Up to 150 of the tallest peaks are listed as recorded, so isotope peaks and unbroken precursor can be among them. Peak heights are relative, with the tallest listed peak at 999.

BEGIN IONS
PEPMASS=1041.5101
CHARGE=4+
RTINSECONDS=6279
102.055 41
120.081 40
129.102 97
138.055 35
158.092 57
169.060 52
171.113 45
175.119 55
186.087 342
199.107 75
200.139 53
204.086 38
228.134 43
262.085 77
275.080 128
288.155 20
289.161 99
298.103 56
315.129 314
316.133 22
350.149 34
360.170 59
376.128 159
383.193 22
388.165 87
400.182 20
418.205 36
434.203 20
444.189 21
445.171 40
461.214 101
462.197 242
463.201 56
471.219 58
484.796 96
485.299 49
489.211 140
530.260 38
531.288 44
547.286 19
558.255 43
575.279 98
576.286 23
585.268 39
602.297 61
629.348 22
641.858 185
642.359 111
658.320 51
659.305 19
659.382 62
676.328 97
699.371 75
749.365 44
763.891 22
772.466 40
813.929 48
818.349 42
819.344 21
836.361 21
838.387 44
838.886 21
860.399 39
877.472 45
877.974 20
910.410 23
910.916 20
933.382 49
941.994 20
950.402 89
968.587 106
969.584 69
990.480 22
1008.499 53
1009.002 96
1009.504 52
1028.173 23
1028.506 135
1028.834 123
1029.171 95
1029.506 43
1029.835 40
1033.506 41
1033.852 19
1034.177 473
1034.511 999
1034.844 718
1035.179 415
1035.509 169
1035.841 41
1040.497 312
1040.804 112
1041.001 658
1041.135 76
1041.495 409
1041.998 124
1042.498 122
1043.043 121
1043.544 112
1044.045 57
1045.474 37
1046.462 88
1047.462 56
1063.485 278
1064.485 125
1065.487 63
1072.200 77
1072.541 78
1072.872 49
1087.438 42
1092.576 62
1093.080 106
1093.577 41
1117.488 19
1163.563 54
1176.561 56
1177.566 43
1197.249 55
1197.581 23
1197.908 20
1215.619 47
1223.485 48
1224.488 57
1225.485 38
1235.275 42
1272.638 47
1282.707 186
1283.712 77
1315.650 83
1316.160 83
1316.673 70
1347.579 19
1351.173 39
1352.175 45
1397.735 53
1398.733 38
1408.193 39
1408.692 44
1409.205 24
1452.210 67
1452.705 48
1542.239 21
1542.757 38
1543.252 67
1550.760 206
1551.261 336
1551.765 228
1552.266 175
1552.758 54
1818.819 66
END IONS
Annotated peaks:
ion	m/z
y1 +R	175.119
y2 +N	289.161
y3 +E	418.205
y4 +L	531.288
y5 +K	659.382
y6 +I	772.466
y8 +PV	968.587
y8++	484.796
y11 +GQE	1282.707
y11++	641.858
y12 +N[+0.9840]	1397.735
y12++	699.371
y13++ +E	763.891
y15++ +KV	877.472
y16++ +E	941.994
y19++ +VTT	1092.576
y23++	1315.650
y24++ +A	1351.173
y25++ +N	1408.193
y28++ +PTS	1550.760
y28+++	1034.177
b2 +NA	186.087
b3 +E	315.129
b4 +F	462.197
b5 +L	575.279
b6 +T	676.328
b7 +C[+57.0215]	836.361
b8 +N	950.402
b9 +I	1063.485
b2-NH3	169.060
b3-NH3	298.103
b4-H2O	444.189
b4-NH3	445.171
b5-NH3	558.255
b6-H2O	658.320
b6-NH3	659.305
b7-H2O	818.349
b8-NH3	933.382
b9-H2O	1045.474
b9-NH3	1046.462
a2	158.092
a4	434.203
a5	547.286
internal PT-CO	171.113
internal PT	199.107
internal NI-CO	200.139
internal NI	228.134
internal TC[+57.0215]	262.085
internal C[+57.0215]N	275.080
internal TC[+57.0215]N	376.128
internal C[+57.0215]NI	388.165
internal PTSN	400.182
internal PTSNA	471.219
internal LTC[+57.0215]N	489.211
E immonium	102.055
F immonium	120.081
b3 isotope	316.133
b4 isotope	463.201
y8++ isotope	485.299
b5 isotope	576.286
y11++ isotope	642.359
y15++ isotope	877.974
y8 isotope	969.584
y28+++ isotope	1034.511
y28+++ 2nd isotope	1034.844
y28+++ 3rd isotope	1035.179
b9-NH3 isotope	1047.462
b9 isotope	1064.485
b9 2nd isotope	1065.487
y19++ isotope	1093.080
y19++ 2nd isotope	1093.577
y11 isotope	1283.712
y23++ isotope	1316.160
y23++ 2nd isotope	1316.673
y12 isotope	1398.733
y25++ isotope	1408.692
y25++ 2nd isotope	1409.205
y28++ isotope	1551.261
y28++ 2nd isotope	1551.765
y28++ 3rd isotope	1552.266
Interpretation: NAEFLTC[+57.0215]NIPTSNASNNMVTTEKVEN[+0.9840]GQEPVIKLENR
Confidence in the match: 0.99
Formula: C174H284N50O64S2
Theoretical neutral mass: 4161.9947 Da
Precursor error: +4.0 ppm
Explained intensity: 64%
Source protein: Double-stranded RNA-specific adenosine deaminase (ADAR, P55265)
Residues: 386-422
Protein's organism: Homo sapiens
Observed mass: 4162.011 Da
Order taken from the database: N1-A2, P10-S12, S15-M18, V19-T21, K23-V24, G27-E29, P30-V31

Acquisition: The biological material was derived from Homo sapiens. Experimental condition: method: strong cation exchange fractionation; extract: strong cation exchange peptide fraction; fraction: SCX fraction 5. Enzymatic digestion was performed using trypsin. Fragmentation was carried out by HCD.